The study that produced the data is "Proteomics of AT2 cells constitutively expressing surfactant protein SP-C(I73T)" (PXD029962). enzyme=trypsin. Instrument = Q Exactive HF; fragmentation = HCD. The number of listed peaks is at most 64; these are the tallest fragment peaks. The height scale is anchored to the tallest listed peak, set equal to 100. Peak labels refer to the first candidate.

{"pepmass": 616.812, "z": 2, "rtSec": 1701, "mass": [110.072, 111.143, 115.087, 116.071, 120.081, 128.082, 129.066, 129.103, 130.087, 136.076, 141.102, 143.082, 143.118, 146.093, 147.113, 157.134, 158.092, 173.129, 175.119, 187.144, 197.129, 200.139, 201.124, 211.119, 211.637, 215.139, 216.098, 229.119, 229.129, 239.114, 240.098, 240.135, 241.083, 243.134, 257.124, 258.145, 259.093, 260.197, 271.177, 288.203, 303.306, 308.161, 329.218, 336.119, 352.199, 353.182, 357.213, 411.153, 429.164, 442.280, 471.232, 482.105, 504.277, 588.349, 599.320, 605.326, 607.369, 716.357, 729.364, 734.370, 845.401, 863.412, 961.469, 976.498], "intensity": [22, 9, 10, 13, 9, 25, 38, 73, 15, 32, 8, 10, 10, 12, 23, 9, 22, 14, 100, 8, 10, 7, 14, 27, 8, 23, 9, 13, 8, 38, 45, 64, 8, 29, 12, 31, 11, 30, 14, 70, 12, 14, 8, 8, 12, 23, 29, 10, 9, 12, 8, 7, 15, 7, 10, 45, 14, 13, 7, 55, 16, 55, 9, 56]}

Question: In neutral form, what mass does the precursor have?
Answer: First m/z − 1.00728, then × 2: 1231.609 Da.

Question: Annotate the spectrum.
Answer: y1 +R at 175.119 | y2 +I at 288.203 | y4 +SE at 504.277 | y5 +T at 605.326 | y6 +E at 734.370 | y7 +E at 863.412 | y8 +L at 976.498 | b2 +QQ at 257.124 | y1-NH3 at 158.092 | y2-NH3 at 271.177 | y6-H2O at 716.357 | y7-H2O at 845.401 | b2-H2O at 239.114 | b2-NH3 at 240.098 | b3-H2O at 352.199 | b3-NH3 at 353.182 | a2 at 229.129 | int LE-CO at 215.139 | int EE-H2O at 241.083 | int LE at 243.134 | int EE at 259.093

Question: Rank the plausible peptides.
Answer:
  QQLEETSEIR - confident

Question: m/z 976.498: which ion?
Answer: Peak at m/z 976.498, assigned y8: the last 8 residues (LEETSEIR), charge 1+.